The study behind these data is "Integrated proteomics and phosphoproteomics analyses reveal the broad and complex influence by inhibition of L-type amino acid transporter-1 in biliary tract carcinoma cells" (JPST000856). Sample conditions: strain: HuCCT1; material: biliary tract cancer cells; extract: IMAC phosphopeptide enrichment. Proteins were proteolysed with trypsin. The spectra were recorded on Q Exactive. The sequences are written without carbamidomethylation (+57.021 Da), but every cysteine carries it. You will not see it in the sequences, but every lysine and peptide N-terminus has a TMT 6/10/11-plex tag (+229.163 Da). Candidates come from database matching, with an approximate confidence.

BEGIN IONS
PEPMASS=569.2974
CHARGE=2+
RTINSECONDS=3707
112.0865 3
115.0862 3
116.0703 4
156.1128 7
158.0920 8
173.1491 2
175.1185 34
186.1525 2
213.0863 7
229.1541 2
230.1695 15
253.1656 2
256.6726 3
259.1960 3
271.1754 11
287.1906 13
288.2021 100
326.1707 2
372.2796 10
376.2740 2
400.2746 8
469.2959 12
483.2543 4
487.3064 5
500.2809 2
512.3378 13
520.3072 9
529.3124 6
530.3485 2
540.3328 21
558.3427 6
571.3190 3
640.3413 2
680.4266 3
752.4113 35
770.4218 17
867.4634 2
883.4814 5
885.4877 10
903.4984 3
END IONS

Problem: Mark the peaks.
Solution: 175.12 is y1 +R; 288.20 is y2 +L; 500.28 is y4 +PD; 571.32 is y5 +A; 287.19 is b1 +G; 400.27 is b2 +L; 158.09 is y1-NH3; 271.18 is y2-NH3; 483.25 is y4-NH3; 640.34 is y6-H3PO4; 469.30 is b3-H3PO4; 540.33 is b4-H3PO4; 752.41 is b6-H3PO4; 259.20 is a1; 372.28 is a2; 520.31 is precursor-H3PO4^2; 213.09 is internal PD; 326.17 is internal PDL; 112.09 is immonium R-NH3; 230.17 is whole tag

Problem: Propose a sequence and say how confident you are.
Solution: GLS(ph)APDLR (near certain)

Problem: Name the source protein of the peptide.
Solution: Junctional cadherin 5-associated protein (JCAD, Q9P266), residues 1042 to 1049.

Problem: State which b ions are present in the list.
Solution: b1 and b2.

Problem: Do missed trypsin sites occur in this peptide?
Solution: Missed cleavages: none.

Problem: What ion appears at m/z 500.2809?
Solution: m/z 500.2809 is labelled y4, which refers to the last 4 residues (PDLR), charge 1+.